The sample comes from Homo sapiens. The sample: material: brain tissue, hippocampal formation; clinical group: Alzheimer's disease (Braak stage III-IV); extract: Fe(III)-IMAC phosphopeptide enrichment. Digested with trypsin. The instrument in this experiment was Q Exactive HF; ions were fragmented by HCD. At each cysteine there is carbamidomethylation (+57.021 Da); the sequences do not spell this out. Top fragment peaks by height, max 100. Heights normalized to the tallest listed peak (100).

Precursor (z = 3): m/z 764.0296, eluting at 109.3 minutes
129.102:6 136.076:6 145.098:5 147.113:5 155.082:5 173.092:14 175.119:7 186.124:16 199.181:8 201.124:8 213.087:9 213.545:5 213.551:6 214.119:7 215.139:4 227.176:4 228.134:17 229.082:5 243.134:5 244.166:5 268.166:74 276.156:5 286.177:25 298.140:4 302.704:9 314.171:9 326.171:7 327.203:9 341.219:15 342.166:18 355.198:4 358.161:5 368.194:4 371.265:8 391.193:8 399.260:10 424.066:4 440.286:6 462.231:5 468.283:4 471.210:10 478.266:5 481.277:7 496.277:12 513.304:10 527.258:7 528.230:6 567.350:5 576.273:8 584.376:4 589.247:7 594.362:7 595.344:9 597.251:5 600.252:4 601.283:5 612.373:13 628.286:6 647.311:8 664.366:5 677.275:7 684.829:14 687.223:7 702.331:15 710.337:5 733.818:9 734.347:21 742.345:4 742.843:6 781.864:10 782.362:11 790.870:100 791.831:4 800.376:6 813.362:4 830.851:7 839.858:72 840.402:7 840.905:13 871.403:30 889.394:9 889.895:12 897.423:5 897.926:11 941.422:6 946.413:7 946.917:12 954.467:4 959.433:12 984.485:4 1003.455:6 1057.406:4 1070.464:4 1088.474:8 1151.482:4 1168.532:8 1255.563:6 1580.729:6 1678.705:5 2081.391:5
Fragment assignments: y1 175.119, y3 391.193, y4 462.231, y5 576.273, y6 647.311, y7 734.347, y8 871.403, y9 984.485, y10 1151.482, y12^2 677.275, y13^2 733.818, y15 1678.705, y15^2 839.858, y16^2 889.394, y17^2 946.413, b2 173.092, b3 286.177, b4 399.260, b5 513.304, b6 612.373, y10-H3PO4^2 527.258, y11-H3PO4 1168.532, y12-H3PO4 1255.563, y12-H3PO4^2 628.286, y13-H3PO4^2 684.829, y14-H3PO4^2 742.345, y15-H3PO4 1580.729, y15-H3PO4^2 790.870, y15-H2O^2 830.851, y16-H3PO4^2 840.402, y17-H3PO4^2 897.423, b2-H2O 155.082, b3-H2O 268.166, b5-NH3 496.277, b6-H2O 594.362, b6-NH3 595.344, a2 145.098, a4 371.265, a6 584.376, int(NV-CO) 186.124, int(LL-CO) 199.181, int(LS) 201.124, int(PD) 213.087, int(NV) 214.119, int(TL) 215.139, int(LL) 227.176, int(LN) 228.134, int(PDL) 326.171, int(LNV) 327.203, int(LLN) 341.219, int(LLNV) 440.286, int(PDLSD) 528.230, y14-H3PO4^2+i 742.843, y16-H3PO4^2+i 840.905, y16^2+i 889.895, y17^2+i 946.917
Hits: {"ATLLNVPDLSDS(ph)IHSANASER": "almost certain, 98%"}
PTMs: phosphorylation on S12
Calculated monoisotopic mass: 2289.0638 Da
Error: +1.4 ppm
Matched intensity: 72%
Backbone bonds with an ion: 16 of 20
Precursor neutral mass: 2289.067 Da